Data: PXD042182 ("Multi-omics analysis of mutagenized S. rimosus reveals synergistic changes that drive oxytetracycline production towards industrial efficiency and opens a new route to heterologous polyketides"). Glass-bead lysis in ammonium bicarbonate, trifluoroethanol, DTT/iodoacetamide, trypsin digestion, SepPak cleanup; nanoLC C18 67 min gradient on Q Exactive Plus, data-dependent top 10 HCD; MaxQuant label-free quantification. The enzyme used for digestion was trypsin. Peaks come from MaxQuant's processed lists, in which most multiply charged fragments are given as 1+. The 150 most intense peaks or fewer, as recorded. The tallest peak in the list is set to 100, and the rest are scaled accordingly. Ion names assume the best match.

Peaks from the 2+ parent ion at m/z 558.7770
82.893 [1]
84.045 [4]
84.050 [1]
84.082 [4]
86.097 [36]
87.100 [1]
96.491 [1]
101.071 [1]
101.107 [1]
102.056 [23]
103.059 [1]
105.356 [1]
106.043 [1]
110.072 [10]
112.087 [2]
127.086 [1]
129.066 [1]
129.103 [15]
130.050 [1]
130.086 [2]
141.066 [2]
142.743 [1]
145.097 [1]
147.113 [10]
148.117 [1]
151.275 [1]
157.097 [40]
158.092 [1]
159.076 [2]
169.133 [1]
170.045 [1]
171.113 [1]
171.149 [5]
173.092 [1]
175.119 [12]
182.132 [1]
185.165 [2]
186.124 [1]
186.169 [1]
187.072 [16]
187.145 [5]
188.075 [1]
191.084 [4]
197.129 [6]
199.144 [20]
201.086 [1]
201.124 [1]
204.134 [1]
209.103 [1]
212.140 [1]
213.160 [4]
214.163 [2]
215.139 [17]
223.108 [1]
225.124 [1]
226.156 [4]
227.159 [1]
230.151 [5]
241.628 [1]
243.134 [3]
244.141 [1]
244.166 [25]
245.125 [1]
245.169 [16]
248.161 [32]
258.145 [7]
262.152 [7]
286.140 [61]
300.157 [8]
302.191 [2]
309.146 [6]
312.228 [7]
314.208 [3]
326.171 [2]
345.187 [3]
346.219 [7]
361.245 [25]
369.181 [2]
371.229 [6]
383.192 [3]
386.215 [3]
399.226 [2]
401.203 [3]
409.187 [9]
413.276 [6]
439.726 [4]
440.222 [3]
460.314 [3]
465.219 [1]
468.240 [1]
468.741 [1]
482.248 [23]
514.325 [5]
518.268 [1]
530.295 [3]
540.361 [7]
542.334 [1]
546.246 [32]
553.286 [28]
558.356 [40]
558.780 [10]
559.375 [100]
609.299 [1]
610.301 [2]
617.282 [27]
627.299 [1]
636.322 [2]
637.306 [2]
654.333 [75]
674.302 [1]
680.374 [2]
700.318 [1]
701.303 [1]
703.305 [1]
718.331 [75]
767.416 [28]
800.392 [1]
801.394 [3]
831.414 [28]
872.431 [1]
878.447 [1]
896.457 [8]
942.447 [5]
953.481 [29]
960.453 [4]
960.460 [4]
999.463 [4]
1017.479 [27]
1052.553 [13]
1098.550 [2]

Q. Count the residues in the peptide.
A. Residue count: 10.

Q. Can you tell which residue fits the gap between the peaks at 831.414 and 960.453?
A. Peak-to-peak difference 129.039; matches glutamate (E), residue mass 129.043.

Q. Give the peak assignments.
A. 175.12 [y(1) +R], 262.15 [y(2) +S], 409.19 [y(3) +M(ox)], 546.25 [y(4) +H], 617.28 [y(5) +A], 309.15 [y(5)(2+)], 718.33 [y(6) +T], 831.41 [y(7) +I], 960.45 [y(8) +E], 1017.48 [y(9) +G], 157.10 [b(2) +VG], 286.14 [b(3) +E], 399.23 [b(4) +I], 158.09 [y(1)-NH3], 244.14 [y(2)-H2O], 245.13 [y(2)-NH3], 345.19 [y(3)-CH4SO], 482.25 [y(4)-CH4SO], 553.29 [y(5)-CH4SO], 654.33 [y(6)-CH4SO], 700.32 [y(6)-H2O], 701.30 [y(6)-NH3], 767.42 [y(7)-CH4SO], 896.46 [y(8)-CH4SO], 953.48 [y(9)-CH4SO], 999.46 [y(9)-H2O], 129.10 [a(2)], 258.15 [a(3)], 371.23 [a(4)], 558.78 [precursor(2+)], 145.10 [internal-TA-CO], 159.08 [internal-GE-CO], 173.09 [internal-TA], 187.07 [internal-GE], 187.15 [internal-IT-CO], 197.13 [internal-IT-H2O], 209.10 [internal-AH], 215.14 [internal-IT], 225.12 [internal-EI-H2O], 243.13 [internal-EI], 300.16 [internal-GEI], 401.20 [internal-GEIT], 84.05 [immonium E-H2O], 86.10 [immonium L/I], 102.06 [immonium E], 110.07 [immonium H], 112.09 [immonium R-NH3], 87.10 [immonium L/I+i], 103.06 [immonium E+i], 188.08 [internal-GE+i]

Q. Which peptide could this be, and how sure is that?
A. VGEITAHM(ox)SR
Confidence: very high

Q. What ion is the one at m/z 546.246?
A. It is y(4) at m/z 546.246: the last 4 residues (HMSR), charge 1+.

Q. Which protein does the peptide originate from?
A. Long-chain-fatty-acid--CoA ligase (lcfB1, A0ABY3YSN3), residues 570 to 579.

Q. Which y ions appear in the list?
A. y1, y2, y3, y4, y5, y6, y7, y8 and y9.

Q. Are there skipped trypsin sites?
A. Count: 0.